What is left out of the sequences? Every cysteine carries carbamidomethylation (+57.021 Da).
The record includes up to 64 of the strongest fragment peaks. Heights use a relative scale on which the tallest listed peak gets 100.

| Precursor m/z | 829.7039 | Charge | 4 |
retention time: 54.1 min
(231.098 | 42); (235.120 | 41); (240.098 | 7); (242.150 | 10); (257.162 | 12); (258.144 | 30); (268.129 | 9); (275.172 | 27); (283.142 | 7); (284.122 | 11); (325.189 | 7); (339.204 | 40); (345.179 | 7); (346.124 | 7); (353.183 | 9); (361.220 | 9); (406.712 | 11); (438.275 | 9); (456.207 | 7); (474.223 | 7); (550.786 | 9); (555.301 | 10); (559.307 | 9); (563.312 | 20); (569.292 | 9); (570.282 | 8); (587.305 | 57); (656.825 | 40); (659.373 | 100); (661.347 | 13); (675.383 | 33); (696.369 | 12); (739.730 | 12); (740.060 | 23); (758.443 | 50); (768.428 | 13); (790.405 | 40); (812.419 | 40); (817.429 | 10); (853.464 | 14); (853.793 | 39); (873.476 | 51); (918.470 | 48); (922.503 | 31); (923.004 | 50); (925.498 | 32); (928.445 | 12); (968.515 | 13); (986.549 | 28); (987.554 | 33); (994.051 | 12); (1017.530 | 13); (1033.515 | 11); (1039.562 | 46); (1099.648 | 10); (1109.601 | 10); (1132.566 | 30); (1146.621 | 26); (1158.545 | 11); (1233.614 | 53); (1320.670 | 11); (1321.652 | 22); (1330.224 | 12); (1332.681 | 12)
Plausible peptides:
- KTDELPQLVTLPHPNLHGPEILDVPSTVQK, high
Elemental formula: C149H243N39O46
Error: -0.3 ppm
Bonds covered: 15 of 29
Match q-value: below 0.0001
Protein match: Fibronectin (Fn1, P11276)
Peaks accounted for:
235.120	internal PH
242.150	internal QL
257.162	y2-18
258.144	y2-17
275.172	y2
284.122	internal GPE
325.189	internal PNL
339.204	internal LPQ
345.179	b3
346.124	internal TDE
406.712	b7^2
438.275	internal PQLV
456.207	b4-18
474.223	b4
559.307	a5
563.312	b10^2
569.292	b5-18
570.282	b5-17
587.305	b5
659.373	y6
739.730	b20^3
740.060	b20^3 isotope
758.443	y7
812.419	b7
853.464	b23^3
853.793	b23^3 isotope
873.476	y8
922.503	y17^2
923.004	y17^2 isotope
925.498	b8
986.549	y9
987.554	y9 isotope
1039.562	y19^2
1099.648	y10
1146.621	y21^2

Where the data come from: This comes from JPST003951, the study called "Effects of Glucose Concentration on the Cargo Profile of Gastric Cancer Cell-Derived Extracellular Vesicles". Sampled organism(s): Mus musculus. Sample details: strain: GAN-KP gastric cancer cells; material: extracellular vesicles from conditioned medium. The protease used was trypsin. Analysis was carried out on Q Exactive.